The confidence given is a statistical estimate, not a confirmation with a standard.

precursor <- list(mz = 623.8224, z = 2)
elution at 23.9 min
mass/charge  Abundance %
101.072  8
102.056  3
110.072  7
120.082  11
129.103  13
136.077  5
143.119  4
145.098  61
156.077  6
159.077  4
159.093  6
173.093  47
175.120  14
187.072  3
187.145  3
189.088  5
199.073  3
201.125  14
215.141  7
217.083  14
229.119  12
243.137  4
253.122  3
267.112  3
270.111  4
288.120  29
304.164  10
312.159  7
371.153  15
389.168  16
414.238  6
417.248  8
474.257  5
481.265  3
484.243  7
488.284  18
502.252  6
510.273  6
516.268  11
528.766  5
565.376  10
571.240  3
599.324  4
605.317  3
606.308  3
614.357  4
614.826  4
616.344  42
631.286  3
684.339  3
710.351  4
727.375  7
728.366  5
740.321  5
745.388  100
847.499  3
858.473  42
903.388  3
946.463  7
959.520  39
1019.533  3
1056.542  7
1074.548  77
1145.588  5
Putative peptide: TADTLEQAIER (75%); alternatively TADTIEQAIER (20%)
Leucine and isoleucine cannot be told apart here.
Precursor neutral mass: 1245.630 Da
Ions assigned, assuming the first:
175.120: y1
304.164: y2
417.248: y3
488.284: y4
616.344: y5
745.388: y6
858.473: y7
959.520: y8
1074.548: y9
1145.588: y10
173.093: b2
288.120: b3
389.168: b4
502.252: b5
599.324: y5-NH3
727.375: y6-H2O
728.366: y6-NH3
1056.542: y9-H2O
270.111: b3-H2O
484.243: b5-H2O
145.098: a2
474.257: a5
159.077: int(AD-CO)
187.072: int(AD)
187.145: int(TL-CO)
189.088: int(DT-CO)
199.073: int(DT-H2O)
215.141: int(TL)
217.083: int(DT)
243.137: int(LE)
101.072: Q immonium
102.056: E immonium

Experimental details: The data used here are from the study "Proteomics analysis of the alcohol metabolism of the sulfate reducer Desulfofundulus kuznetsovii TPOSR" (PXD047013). Organism: Desulfofundulus sp. TPOSR. Conditions of this sample: strain: TPOSR (DSM 110707); genome: GCF_011393055.1; material: cells; treatment: methanol (20 mM) as electron donor; time: mid-exponential phase. Protease: trypsin. Run on Orbitrap Exploris 480, fragmented with HCD.